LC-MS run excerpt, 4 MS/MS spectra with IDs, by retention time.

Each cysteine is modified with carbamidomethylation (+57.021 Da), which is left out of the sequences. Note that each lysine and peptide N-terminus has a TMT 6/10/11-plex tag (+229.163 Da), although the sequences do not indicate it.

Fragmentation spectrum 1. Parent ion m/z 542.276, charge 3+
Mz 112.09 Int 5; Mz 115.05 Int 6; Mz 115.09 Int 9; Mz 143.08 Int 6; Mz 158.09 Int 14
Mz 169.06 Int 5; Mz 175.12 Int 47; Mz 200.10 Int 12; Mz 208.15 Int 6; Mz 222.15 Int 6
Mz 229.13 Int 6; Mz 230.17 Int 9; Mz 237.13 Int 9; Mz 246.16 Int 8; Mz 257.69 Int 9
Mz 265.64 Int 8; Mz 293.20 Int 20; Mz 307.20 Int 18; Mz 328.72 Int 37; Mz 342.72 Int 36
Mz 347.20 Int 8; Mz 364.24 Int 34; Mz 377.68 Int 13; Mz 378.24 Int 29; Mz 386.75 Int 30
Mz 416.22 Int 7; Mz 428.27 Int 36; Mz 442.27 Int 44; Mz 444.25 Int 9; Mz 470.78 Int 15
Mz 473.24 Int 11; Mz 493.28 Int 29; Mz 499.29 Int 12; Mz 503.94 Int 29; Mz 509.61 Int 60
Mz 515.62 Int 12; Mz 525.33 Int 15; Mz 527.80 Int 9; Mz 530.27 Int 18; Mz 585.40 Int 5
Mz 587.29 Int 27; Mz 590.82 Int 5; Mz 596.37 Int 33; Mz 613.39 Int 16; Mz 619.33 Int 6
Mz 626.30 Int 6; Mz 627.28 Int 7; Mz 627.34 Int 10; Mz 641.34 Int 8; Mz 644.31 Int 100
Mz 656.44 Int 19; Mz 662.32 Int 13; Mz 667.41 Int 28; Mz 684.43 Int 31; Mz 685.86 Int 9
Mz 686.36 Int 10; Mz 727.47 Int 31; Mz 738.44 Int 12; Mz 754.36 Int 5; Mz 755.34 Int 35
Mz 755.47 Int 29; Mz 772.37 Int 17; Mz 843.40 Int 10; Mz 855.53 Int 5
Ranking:
1. RGVAAAQGGGGS(+79.97)TAR (prob. 95%)
Formula: C59[13C]4H111N23[15N]O24P | Matched intensity: 68% | Precursor neutral mass: 1623.806 Da
Assignments:
Mz 112.09 Int 5 = Imm-R-NH3; Mz 115.05 Int 6 = internal GG; Mz 115.09 Int 9 = internal AA-CO; Mz 143.08 Int 6 = internal AA; Mz 158.09 Int 14 = y1-NH3
Mz 169.06 Int 5 = unknown; Mz 175.12 Int 47 = y1; Mz 200.10 Int 12 = internal AQ; Mz 208.15 Int 6 = unknown; Mz 222.15 Int 6 = b2(2+)
Mz 229.13 Int 6 = y2-NH3; Mz 230.17 Int 9 = tag ion; Mz 237.13 Int 9 = y5-H3PO4(2+); Mz 246.16 Int 8 = y2; Mz 257.69 Int 9 = unknown
Mz 265.64 Int 8 = y6-H3PO4(2+); Mz 293.20 Int 20 = unknown; Mz 307.20 Int 18 = b4(2+); Mz 328.72 Int 37 = unknown; Mz 342.72 Int 36 = b5(2+)
Mz 347.20 Int 8 = y3; Mz 364.24 Int 34 = unknown; Mz 377.68 Int 13 = unknown; Mz 378.24 Int 29 = b6(2+); Mz 386.75 Int 30 = unknown
Mz 416.22 Int 7 = y4-H3PO4; Mz 428.27 Int 36 = unknown; Mz 442.27 Int 44 = b7(2+); Mz 444.25 Int 9 = unknown; Mz 470.78 Int 15 = b8(2+)
Mz 473.24 Int 11 = y5-H3PO4; Mz 493.28 Int 29 = unknown; Mz 499.29 Int 12 = b9(2+); Mz 503.94 Int 29 = unknown; Mz 509.61 Int 60 = precursor-H3PO4(3+)
Mz 515.62 Int 12 = unknown; Mz 525.33 Int 15 = b3-NH3; Mz 527.80 Int 9 = b10(2+); Mz 530.27 Int 18 = y6-H3PO4; Mz 585.40 Int 5 = a4
Mz 587.29 Int 27 = y7-H3PO4; Mz 590.82 Int 5 = b12-H3PO4(2+); Mz 596.37 Int 33 = b4-NH3; Mz 613.39 Int 16 = b4; Mz 619.33 Int 6 = unknown
Mz 626.30 Int 6 = unknown; Mz 627.28 Int 7 = unknown; Mz 627.34 Int 10 = unknown; Mz 641.34 Int 8 = b13-H3PO4(2+); Mz 644.31 Int 100 = y8-H3PO4
Mz 656.44 Int 19 = a5; Mz 662.32 Int 13 = unknown; Mz 667.41 Int 28 = b5-NH3; Mz 684.43 Int 31 = b5; Mz 685.86 Int 9 = unknown
Mz 686.36 Int 10 = unknown; Mz 727.47 Int 31 = a6; Mz 738.44 Int 12 = b6-NH3; Mz 754.36 Int 5 = unknown; Mz 755.34 Int 35 = unknown
Mz 755.47 Int 29 = b6; Mz 772.37 Int 17 = y9-H3PO4; Mz 843.40 Int 10 = y10-H3PO4; Mz 855.53 Int 5 = unknown

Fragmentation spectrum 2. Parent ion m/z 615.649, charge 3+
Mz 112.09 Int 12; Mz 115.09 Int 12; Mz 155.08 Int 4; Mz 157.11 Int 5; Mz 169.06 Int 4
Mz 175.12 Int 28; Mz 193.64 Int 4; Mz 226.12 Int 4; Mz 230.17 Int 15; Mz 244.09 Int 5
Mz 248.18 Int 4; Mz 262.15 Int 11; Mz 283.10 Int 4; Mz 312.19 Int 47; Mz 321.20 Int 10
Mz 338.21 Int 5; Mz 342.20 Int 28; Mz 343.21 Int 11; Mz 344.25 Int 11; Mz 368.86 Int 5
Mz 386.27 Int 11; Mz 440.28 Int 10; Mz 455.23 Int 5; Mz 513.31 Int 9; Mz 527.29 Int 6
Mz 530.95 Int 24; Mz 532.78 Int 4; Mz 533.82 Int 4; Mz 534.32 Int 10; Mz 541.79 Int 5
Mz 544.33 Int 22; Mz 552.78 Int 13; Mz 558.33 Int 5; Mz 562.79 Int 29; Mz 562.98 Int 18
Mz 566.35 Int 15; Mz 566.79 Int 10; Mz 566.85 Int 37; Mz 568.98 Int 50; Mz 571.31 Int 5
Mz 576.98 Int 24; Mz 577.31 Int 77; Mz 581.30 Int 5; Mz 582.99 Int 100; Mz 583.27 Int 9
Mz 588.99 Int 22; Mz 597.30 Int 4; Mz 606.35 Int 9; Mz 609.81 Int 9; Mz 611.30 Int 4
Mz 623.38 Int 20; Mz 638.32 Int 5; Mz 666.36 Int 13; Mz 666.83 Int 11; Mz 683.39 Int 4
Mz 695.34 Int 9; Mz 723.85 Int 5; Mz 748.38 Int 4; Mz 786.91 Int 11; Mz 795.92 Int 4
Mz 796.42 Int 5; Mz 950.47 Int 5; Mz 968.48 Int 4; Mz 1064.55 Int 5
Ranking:
1. RAPS(+79.97)PQSEPSRPAR (prob. 90%)
Formula: C71[13C]4H127N25[15N]O26P | Matched intensity: 39% | Precursor neutral mass: 1843.925 Da
Assignments:
Mz 112.09 Int 12 = Imm-R-NH3; Mz 115.09 Int 12 = unknown; Mz 155.08 Int 4 = unknown; Mz 157.11 Int 5 = y1-H2O; Mz 169.06 Int 4 = unknown
Mz 175.12 Int 28 = y1; Mz 193.64 Int 4 = b1(2+); Mz 226.12 Int 4 = unknown; Mz 230.17 Int 15 = tag ion; Mz 244.09 Int 5 = unknown
Mz 248.18 Int 4 = unknown; Mz 262.15 Int 11 = unknown; Mz 283.10 Int 4 = unknown; Mz 312.19 Int 47 = b4-H3PO4(2+); Mz 321.20 Int 10 = unknown
Mz 338.21 Int 5 = unknown; Mz 342.20 Int 28 = y6(2+); Mz 343.21 Int 11 = y3; Mz 344.25 Int 11 = unknown; Mz 368.86 Int 5 = unknown
Mz 386.27 Int 11 = b1; Mz 440.28 Int 10 = b2-NH3; Mz 455.23 Int 5 = unknown; Mz 513.31 Int 9 = unknown; Mz 527.29 Int 6 = unknown
Mz 530.95 Int 24 = unknown; Mz 532.78 Int 4 = b8-H3PO4(2+); Mz 533.82 Int 4 = unknown; Mz 534.32 Int 10 = unknown; Mz 541.79 Int 5 = unknown
Mz 544.33 Int 22 = unknown; Mz 552.78 Int 13 = unknown; Mz 558.33 Int 5 = unknown; Mz 562.79 Int 29 = y10(2+); Mz 562.98 Int 18 = unknown
Mz 566.35 Int 15 = unknown; Mz 566.79 Int 10 = unknown; Mz 566.85 Int 37 = unknown; Mz 568.98 Int 50 = unknown; Mz 571.31 Int 5 = unknown
Mz 576.98 Int 24 = unknown; Mz 577.31 Int 77 = unknown; Mz 581.30 Int 5 = unknown; Mz 582.99 Int 100 = precursor-H3PO4(3+); Mz 583.27 Int 9 = unknown
Mz 588.99 Int 22 = unknown; Mz 597.30 Int 4 = y11-H3PO4(2+); Mz 606.35 Int 9 = unknown; Mz 609.81 Int 9 = unknown; Mz 611.30 Int 4 = unknown
Mz 623.38 Int 20 = b4-H3PO4; Mz 638.32 Int 5 = unknown; Mz 666.36 Int 13 = y6-NH3; Mz 666.83 Int 11 = unknown; Mz 683.39 Int 4 = y6
Mz 695.34 Int 9 = unknown; Mz 723.85 Int 5 = unknown; Mz 748.38 Int 4 = unknown; Mz 786.91 Int 11 = unknown; Mz 795.92 Int 4 = unknown
Mz 796.42 Int 5 = unknown; Mz 950.47 Int 5 = unknown; Mz 968.48 Int 4 = unknown; Mz 1064.55 Int 5 = b8-H3PO4

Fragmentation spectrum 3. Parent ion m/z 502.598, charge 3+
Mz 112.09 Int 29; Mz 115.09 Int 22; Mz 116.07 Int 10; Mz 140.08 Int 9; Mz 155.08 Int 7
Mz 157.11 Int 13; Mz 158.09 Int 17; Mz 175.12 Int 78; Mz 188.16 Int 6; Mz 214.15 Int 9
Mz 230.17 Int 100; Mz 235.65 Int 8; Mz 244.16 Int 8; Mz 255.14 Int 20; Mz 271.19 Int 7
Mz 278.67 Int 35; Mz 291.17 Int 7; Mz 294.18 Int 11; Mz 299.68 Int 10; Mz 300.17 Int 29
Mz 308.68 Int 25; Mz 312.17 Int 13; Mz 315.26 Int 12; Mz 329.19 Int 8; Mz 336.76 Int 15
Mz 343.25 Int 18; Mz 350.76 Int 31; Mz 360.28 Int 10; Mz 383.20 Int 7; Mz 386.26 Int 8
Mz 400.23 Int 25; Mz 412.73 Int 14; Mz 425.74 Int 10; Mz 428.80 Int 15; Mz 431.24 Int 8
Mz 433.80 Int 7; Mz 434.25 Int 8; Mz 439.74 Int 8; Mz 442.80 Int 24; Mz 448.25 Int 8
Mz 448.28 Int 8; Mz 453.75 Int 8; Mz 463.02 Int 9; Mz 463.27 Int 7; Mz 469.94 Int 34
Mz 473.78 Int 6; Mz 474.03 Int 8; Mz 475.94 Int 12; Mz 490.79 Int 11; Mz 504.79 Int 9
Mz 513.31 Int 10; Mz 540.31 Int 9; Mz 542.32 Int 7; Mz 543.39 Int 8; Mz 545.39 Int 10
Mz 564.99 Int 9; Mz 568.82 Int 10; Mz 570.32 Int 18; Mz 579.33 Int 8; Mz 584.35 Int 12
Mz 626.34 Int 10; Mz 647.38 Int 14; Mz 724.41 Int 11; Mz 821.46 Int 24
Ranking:
1. GGSRPGT(+79.97)AIAGPR (prob. 99%)
Formula: C57[13C]4H106N20[15N]O21P | Matched intensity: 49% | Precursor neutral mass: 1504.772 Da
Assignments:
Mz 112.09 Int 29 = Imm-R-NH3; Mz 115.09 Int 22 = unknown; Mz 116.07 Int 10 = unknown; Mz 140.08 Int 9 = unknown; Mz 155.08 Int 7 = unknown
Mz 157.11 Int 13 = y1-H2O; Mz 158.09 Int 17 = y1-NH3; Mz 175.12 Int 78 = y1; Mz 188.16 Int 6 = unknown; Mz 214.15 Int 9 = unknown
Mz 230.17 Int 100 = tag ion; Mz 235.65 Int 8 = unknown; Mz 244.16 Int 8 = unknown; Mz 255.14 Int 20 = y2-NH3; Mz 271.19 Int 7 = unknown
Mz 278.67 Int 35 = unknown; Mz 291.17 Int 7 = unknown; Mz 294.18 Int 11 = b4(2+); Mz 299.68 Int 10 = unknown; Mz 300.17 Int 29 = unknown
Mz 308.68 Int 25 = unknown; Mz 312.17 Int 13 = y3-NH3; Mz 315.26 Int 12 = unknown; Mz 329.19 Int 8 = y3; Mz 336.76 Int 15 = unknown
Mz 343.25 Int 18 = unknown; Mz 350.76 Int 31 = unknown; Mz 360.28 Int 10 = unknown; Mz 383.20 Int 7 = y4-NH3; Mz 386.26 Int 8 = unknown
Mz 400.23 Int 25 = y4; Mz 412.73 Int 14 = b7-H3PO4(2+); Mz 425.74 Int 10 = unknown; Mz 428.80 Int 15 = unknown; Mz 431.24 Int 8 = b3
Mz 433.80 Int 7 = unknown; Mz 434.25 Int 8 = unknown; Mz 439.74 Int 8 = unknown; Mz 442.80 Int 24 = unknown; Mz 448.25 Int 8 = b8-H3PO4(2+)
Mz 448.28 Int 8 = unknown; Mz 453.75 Int 8 = unknown; Mz 463.02 Int 9 = unknown; Mz 463.27 Int 7 = unknown; Mz 469.94 Int 34 = precursor-H3PO4(3+)
Mz 473.78 Int 6 = unknown; Mz 474.03 Int 8 = unknown; Mz 475.94 Int 12 = unknown; Mz 490.79 Int 11 = unknown; Mz 504.79 Int 9 = b9-H3PO4(2+)
Mz 513.31 Int 10 = y5; Mz 540.31 Int 9 = b10-H3PO4(2+); Mz 542.32 Int 7 = unknown; Mz 543.39 Int 8 = unknown; Mz 545.39 Int 10 = unknown
Mz 564.99 Int 9 = unknown; Mz 568.82 Int 10 = b11-H3PO4(2+); Mz 570.32 Int 18 = b4-NH3; Mz 579.33 Int 8 = unknown; Mz 584.35 Int 12 = y6
Mz 626.34 Int 10 = unknown; Mz 647.38 Int 14 = unknown; Mz 724.41 Int 11 = unknown; Mz 821.46 Int 24 = y9-H3PO4

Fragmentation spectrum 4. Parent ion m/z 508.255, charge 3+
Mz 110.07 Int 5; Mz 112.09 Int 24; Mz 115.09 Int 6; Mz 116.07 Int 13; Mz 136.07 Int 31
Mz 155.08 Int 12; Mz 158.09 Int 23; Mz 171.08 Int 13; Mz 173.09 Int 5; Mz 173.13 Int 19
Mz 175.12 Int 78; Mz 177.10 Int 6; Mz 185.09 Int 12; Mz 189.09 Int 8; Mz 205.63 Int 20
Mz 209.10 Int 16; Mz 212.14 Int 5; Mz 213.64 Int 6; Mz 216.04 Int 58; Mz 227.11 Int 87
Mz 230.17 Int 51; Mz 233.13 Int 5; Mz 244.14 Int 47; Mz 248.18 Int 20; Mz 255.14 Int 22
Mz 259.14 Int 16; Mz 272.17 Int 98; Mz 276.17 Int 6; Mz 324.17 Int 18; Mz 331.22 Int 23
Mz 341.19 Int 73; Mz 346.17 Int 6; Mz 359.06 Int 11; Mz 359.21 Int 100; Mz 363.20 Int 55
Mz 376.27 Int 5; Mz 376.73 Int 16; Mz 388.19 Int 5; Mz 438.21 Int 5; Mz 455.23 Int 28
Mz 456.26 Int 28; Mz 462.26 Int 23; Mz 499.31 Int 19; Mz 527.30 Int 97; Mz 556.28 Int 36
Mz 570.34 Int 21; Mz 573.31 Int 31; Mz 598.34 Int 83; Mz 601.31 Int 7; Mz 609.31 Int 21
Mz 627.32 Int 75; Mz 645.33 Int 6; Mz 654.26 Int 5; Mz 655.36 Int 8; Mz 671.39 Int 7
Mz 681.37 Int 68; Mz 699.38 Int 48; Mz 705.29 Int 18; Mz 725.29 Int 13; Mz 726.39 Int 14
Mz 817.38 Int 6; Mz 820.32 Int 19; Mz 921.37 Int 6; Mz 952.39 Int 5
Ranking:
1. EPAATVATNS(+79.97)PR (prob. 99%)
Formula: C58[13C]4H105N17[15N]O24P | Matched intensity: 61% | Precursor neutral mass: 1521.743 Da
Assignments:
Mz 110.07 Int 5 = unknown; Mz 112.09 Int 24 = Imm-R-NH3; Mz 115.09 Int 6 = unknown; Mz 116.07 Int 13 = unknown; Mz 136.07 Int 31 = unknown
Mz 155.08 Int 12 = internal AT-H2O; Mz 158.09 Int 23 = y1-NH3; Mz 171.08 Int 13 = unknown; Mz 173.09 Int 5 = internal AT; Mz 173.13 Int 19 = unknown
Mz 175.12 Int 78 = y1; Mz 177.10 Int 6 = unknown; Mz 185.09 Int 12 = unknown; Mz 189.09 Int 8 = unknown; Mz 205.63 Int 20 = unknown
Mz 209.10 Int 16 = unknown; Mz 212.14 Int 5 = unknown; Mz 213.64 Int 6 = unknown; Mz 216.04 Int 58 = unknown; Mz 227.11 Int 87 = unknown
Mz 230.17 Int 51 = tag ion; Mz 233.13 Int 5 = unknown; Mz 244.14 Int 47 = unknown; Mz 248.18 Int 20 = unknown; Mz 255.14 Int 22 = y2-NH3
Mz 259.14 Int 16 = unknown; Mz 272.17 Int 98 = y2; Mz 276.17 Int 6 = unknown; Mz 324.17 Int 18 = unknown; Mz 331.22 Int 23 = a1
Mz 341.19 Int 73 = y3-H3PO4; Mz 346.17 Int 6 = unknown; Mz 359.06 Int 11 = unknown; Mz 359.21 Int 100 = b1; Mz 363.20 Int 55 = unknown
Mz 376.27 Int 5 = unknown; Mz 376.73 Int 16 = unknown; Mz 388.19 Int 5 = unknown; Mz 438.21 Int 5 = unknown; Mz 455.23 Int 28 = y4-H3PO4
Mz 456.26 Int 28 = b2; Mz 462.26 Int 23 = unknown; Mz 499.31 Int 19 = a3; Mz 527.30 Int 97 = b3; Mz 556.28 Int 36 = y5-H3PO4
Mz 570.34 Int 21 = a4; Mz 573.31 Int 31 = unknown; Mz 598.34 Int 83 = b4; Mz 601.31 Int 7 = unknown; Mz 609.31 Int 21 = unknown
Mz 627.32 Int 75 = y6-H3PO4; Mz 645.33 Int 6 = unknown; Mz 654.26 Int 5 = y5; Mz 655.36 Int 8 = unknown; Mz 671.39 Int 7 = a5
Mz 681.37 Int 68 = b5-H2O; Mz 699.38 Int 48 = b5; Mz 705.29 Int 18 = unknown; Mz 725.29 Int 13 = y6; Mz 726.39 Int 14 = y7-H3PO4
Mz 817.38 Int 6 = unknown; Mz 820.32 Int 19 = unknown; Mz 921.37 Int 6 = unknown; Mz 952.39 Int 5 = unknown

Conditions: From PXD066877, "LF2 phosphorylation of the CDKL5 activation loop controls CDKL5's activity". The sample originates from Chlamydomonas reinhardtii. The study asks how the kinase CDKL5 (LF5) is activated by LF2 and how its loss changes cilia in Chlamydomonas. Purified flagella from wild type and lf5 mutant cells, along with CDKL5 mutant and rescued strains, were compared by TMT-labelled proteomics and phosphoproteomics. Each run holds a TMT mix of several strains. Flagella proteins separated by SDS-PAGE, in-gel trypsin digestion, TMT 6-plex labelling, high-pH reversed-phase fractionation (8 fractions) or Fe-NTA phosphopeptide enrichment; nanoLC C18 on Q Exactive Plus or Orbitrap Fusion. Recorded for this sample: method: TMT 6-plex, Q Exactive Plus. Proteins were proteolysed with trypsin. The experiment used HCD for fragmentation.